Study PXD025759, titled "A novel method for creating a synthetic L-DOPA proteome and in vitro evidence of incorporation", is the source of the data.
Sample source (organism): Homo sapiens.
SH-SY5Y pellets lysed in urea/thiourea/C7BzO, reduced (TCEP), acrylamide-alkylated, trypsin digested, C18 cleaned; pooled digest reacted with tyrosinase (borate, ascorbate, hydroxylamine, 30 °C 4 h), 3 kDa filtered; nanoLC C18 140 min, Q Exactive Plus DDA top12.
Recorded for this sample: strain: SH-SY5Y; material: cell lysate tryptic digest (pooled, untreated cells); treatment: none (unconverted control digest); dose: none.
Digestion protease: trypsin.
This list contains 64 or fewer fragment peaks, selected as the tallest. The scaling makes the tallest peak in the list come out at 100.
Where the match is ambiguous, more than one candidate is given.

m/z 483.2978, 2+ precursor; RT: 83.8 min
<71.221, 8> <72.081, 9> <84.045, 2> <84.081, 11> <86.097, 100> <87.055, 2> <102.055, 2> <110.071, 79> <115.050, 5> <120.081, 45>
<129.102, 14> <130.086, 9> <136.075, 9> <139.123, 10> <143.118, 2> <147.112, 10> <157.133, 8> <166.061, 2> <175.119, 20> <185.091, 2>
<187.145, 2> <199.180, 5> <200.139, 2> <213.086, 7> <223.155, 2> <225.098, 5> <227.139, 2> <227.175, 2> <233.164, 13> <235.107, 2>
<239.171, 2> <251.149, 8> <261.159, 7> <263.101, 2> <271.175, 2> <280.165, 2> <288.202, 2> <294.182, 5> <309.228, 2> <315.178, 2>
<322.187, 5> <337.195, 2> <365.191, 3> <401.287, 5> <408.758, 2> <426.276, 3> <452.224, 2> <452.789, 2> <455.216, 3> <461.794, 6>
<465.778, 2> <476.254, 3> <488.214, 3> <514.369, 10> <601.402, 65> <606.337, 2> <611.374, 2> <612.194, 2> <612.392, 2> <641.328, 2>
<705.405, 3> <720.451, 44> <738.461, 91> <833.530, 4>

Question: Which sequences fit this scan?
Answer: (carb)-ALHSLLLR
Probability correct: 85%

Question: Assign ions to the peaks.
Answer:
  86.097 immonium L/I
  738.461 y6
  110.071 immonium H
  601.402 y5
  720.451 y6-H2O
  175.119 y1
  514.369 y4
  251.149 internal-LH
  401.287 y3
  225.098 internal-HS
  115.050 b1
  199.180 internal-LL-CO
  833.530 y7-H2O
  365.191 b3
  426.276 y7++
  223.155 internal-LH-CO
  200.139 a2
  87.055 a1
  337.195 a3
  452.224 b4
  271.175 y2-NH3
  288.202 y2
  227.175 internal-LL